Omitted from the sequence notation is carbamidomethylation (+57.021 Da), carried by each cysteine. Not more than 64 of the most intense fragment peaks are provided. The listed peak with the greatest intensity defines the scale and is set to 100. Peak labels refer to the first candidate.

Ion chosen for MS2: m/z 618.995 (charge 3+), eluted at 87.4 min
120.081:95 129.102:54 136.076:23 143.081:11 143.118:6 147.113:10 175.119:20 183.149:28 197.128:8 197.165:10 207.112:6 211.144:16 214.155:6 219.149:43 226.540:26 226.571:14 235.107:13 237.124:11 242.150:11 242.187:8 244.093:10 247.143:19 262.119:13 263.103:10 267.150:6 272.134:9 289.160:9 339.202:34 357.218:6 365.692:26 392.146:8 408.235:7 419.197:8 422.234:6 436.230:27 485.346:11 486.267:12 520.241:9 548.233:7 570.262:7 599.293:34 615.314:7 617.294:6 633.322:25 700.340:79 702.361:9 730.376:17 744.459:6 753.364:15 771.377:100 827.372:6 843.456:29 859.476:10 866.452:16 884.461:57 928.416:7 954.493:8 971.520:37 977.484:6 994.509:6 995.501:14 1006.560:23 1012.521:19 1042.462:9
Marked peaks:
| m/z | ion |
|---|---|
| 175.119 | y1 |
| 289.160 | y2 |
| 436.230 | y3 |
| 599.293 | y4 |
| 700.340 | y5 |
| 771.377 | y6 |
| 884.461 | y7 |
| 1012.521 | y8 |
| 242.187 | b2 |
| 633.322 | b5 |
| 730.376 | b6 |
| 365.692 | b6++ |
| 843.456 | b7 |
| 422.234 | b7++ |
| 971.520 | b8 |
| 486.267 | b8++ |
| 272.134 | y2-NH3 |
| 753.364 | y6-H2O |
| 866.452 | y7-H2O |
| 994.509 | y8-H2O |
| 995.501 | y8-NH3 |
| 339.202 | b3-H2O |
| 615.314 | b5-H2O |
| 954.493 | b8-NH3 |
| 183.149 | internal-PL-CO |
| 211.144 | internal-PL |
| 214.155 | internal-LQ-CO |
| 235.107 | internal-DF-CO |
| 242.150 | internal-LQ |
| 262.119 | internal-FN |
| 263.103 | internal-DF |
| 392.146 | internal-DFE |
| 520.241 | internal-KDFE |
| 120.081 | immonium F |
| 136.076 | immonium Y |
Proposed peptides: {"LKDFEPLQIATYFNR": "99%"}
Theoretical neutral mass: 1853.9676 Da; Intensity explained: 70%; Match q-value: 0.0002; Protein: Uncharacterized protein (Ferpe_1543, H9UDL7); Precursor neutral mass: 1853.963 Da; Order not fixed by the main ion series: L1-K2, D3-E5

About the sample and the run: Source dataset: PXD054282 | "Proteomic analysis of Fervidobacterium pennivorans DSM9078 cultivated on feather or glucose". organism=Fervidobacterium pennivorans DSM 9078. Sample details: strain: DSM 9078; genome: CP003260. Protease used: trypsin. Acquired on Orbitrap Exploris 480.